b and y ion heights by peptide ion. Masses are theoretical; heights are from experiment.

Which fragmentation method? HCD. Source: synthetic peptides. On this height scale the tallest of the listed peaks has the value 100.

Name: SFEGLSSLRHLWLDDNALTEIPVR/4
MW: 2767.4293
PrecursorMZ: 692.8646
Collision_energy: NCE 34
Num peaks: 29
175.119 21 y1
186.124 5 y3++
235.108 18 b2
274.187 3 y2
357.711 4 y6++
364.150 3 b3
371.240 58 y3
421.172 5 b4
484.324 45 y4
534.256 2 b5
557.786 4 b10++
613.367 42 y5
624.308 2 b16+++
707.367 11 b12++
714.414 100 y6
762.378 4 b20+++
763.909 8 b13++
821.423 9 b14++
827.499 15 y7
832.424 3 b22+++
878.936 18 b15++
935.958 43 b16++
971.476 37 b17++
977.505 6 b9
1028.018 4 b18++
1114.564 8 b10
1227.648 11 b11
1413.727 2 b12
1526.811 2 b13

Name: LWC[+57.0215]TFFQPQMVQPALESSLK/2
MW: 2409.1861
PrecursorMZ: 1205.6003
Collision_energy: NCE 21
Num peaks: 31
147.113 2 y1
260.197 1 y2
300.171 2 b2
434.261 6 y4
460.201 7 b3
561.249 4 b4
563.304 6 y5
676.388 3 y6
708.317 11 b5
714.382 1 y13++
844.477 35 y8
855.386 13 b6
972.536 20 y9
976.003 2 y17++
983.444 45 b7
1056.019 11 y18++
1071.604 7 y10
1149.058 1 y19++
1202.645 5 y11
1208.556 3 b9
1330.703 2 y12
1339.596 5 b10
1427.756 100 y13
1438.665 10 b11
1555.815 14 y14
1566.723 11 b12
1702.883 13 y15
1847.897 1 b15
1849.952 3 y16
1950.999 2 y17
1976.940 2 b16

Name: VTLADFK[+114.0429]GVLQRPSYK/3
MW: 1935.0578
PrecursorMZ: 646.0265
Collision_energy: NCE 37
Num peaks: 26
147.113 13 y1
199.108 3 y3++
201.123 32 b2
310.176 7 y2
314.207 2 b3
385.245 2 b4
397.208 2 y3
446.256 3 y7++
494.261 20 y4
523.287 2 b9++
524.301 7 y9++
645.370 29 y10++
650.362 20 y5
718.904 21 y11++
776.418 18 y12++
778.421 26 y6
811.936 32 y13++
868.478 11 y14++
891.505 52 y7
919.002 6 y15++
990.573 16 y8
1047.595 100 y9
1289.732 15 y10
1436.801 4 y11
1551.828 4 y12
1622.865 2 y13

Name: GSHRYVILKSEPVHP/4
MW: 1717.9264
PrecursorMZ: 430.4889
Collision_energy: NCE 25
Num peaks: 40
116.071 100 y1
145.061 5 b2
219.614 8 b4++
225.129 13 y4++
253.130 13 y2
282.120 3 b3
301.146 10 b5++
333.166 3 y6++
350.680 31 b6++
352.198 4 y3
381.221 7 b10+++
397.214 9 y7++
407.222 27 b7++
424.235 21 b11+++
438.221 6 b4
449.251 49 y4
453.756 6 y8++
456.586 15 b12+++
463.764 19 b8++
479.945 11 y12+++
489.609 5 b13+++
510.298 18 y9++
525.632 24 y13+++
527.811 8 b9++
535.295 29 b14+++
554.642 2 y14+++
559.832 4 y10++
571.327 5 b10++
578.293 3 y5
601.284 4 b5
635.849 14 b11++
641.364 2 y11++
665.325 13 y6
684.375 6 b12++
700.353 10 b6
733.909 48 b13++
793.420 4 y7
813.437 15 b7
926.521 17 b8
1054.616 1 b9

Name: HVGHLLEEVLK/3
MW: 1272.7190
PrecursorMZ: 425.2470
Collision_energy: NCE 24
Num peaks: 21
147.113 37 y1
216.111 26 b4++
237.135 11 b2
260.197 16 y2
272.653 42 b5++
329.195 21 b6++
359.265 11 y3
393.716 21 b7++
422.263 11 y7++
431.215 95 b4
458.238 100 b8++
488.308 11 y4
507.772 37 b9++
519.303 16 y9++
544.299 26 b5
568.837 21 y10++
617.350 58 y5
730.435 53 y6
843.519 11 y7
915.468 16 b8
1014.537 11 b9

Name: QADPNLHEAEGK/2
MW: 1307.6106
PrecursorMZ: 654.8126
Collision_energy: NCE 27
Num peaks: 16
147.113 8 y1
200.103 15 b2
204.134 31 y2
315.130 23 b3
333.177 8 y3
404.214 12 y4
497.751 100 y9++
533.257 19 y5
555.265 23 y10++
590.783 8 y11++
670.315 23 y6
783.400 8 y7
897.442 8 y8
994.495 77 y9
1109.522 27 y10
1180.559 8 y11

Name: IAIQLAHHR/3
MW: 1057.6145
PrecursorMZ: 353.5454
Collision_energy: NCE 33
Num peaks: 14
175.119 68 y1
185.128 31 b2
225.122 26 y3++
260.641 5 y4++
312.178 43 y2
317.183 9 y5++
381.212 9 y6++
426.271 4 b4
437.754 8 y7++
449.237 40 y3
473.272 5 y8++
520.274 78 y4
633.358 100 y5
761.417 68 y6

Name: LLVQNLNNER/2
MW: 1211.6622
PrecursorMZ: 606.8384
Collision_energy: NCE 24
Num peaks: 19
175.119 4 y1
227.175 100 b2
304.162 6 y2
326.244 23 b3
418.204 9 y3
444.220 19 y7++
454.302 10 b4
493.754 82 y8++
532.247 44 y4
550.296 14 y9++
568.345 7 b5
645.331 27 y5
681.429 6 b6
759.374 77 y6
795.472 2 b7
887.433 97 y7
909.515 1 b8
986.501 83 y8
1099.585 4 y9